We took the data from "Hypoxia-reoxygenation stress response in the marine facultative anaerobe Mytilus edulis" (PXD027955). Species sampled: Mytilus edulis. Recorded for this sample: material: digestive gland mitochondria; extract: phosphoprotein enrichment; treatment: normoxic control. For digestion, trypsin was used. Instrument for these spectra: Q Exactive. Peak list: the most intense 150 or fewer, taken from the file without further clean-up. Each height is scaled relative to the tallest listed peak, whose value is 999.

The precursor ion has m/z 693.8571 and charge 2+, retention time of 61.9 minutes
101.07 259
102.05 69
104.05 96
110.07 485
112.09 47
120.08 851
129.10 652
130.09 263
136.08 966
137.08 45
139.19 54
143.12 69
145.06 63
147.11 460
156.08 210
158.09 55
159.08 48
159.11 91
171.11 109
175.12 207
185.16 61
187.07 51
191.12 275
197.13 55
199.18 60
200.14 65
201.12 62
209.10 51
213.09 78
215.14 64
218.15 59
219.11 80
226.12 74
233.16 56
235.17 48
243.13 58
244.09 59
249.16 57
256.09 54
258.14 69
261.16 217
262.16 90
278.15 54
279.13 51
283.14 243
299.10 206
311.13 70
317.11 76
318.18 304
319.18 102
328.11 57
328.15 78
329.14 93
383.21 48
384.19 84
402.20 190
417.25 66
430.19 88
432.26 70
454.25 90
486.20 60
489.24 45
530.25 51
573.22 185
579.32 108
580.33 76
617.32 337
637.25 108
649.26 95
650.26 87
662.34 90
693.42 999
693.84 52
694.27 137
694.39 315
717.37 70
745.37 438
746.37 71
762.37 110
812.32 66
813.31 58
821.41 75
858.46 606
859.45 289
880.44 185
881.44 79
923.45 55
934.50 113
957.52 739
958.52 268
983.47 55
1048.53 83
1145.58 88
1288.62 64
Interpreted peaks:
- 175.12: y1
- 383.21: y3
- 454.25: y4
- 617.32: y5
- 745.37: y6
- 858.46: y7
- 957.52: y8
- 317.11: b4
- 430.19: b5
- 158.09: y1-NH3
- 299.10: b4-H2O
- 145.06: a2
- 402.20: a5
- 258.14: SGI internal
- 101.07: imm Q
- 110.07: imm H
- 112.09: imm R-NH3
- 136.08: imm Y
- 137.08: imm Y isotope
- 746.37: y6 isotope
- 958.52: y8 isotope
Candidate: GDSGIVLQYAHAR
Reliability: almost certain, 99%
Modifications: none; Formula: C60H95N19O19; Theoretical neutral mass: 1385.7052 Da; Explained intensity: 36%; Cleavages seen: 8 of 12; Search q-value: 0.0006; Measured neutral mass: 1385.700 Da; Residues whose order the peaks leave open: G1-G4, H11-A12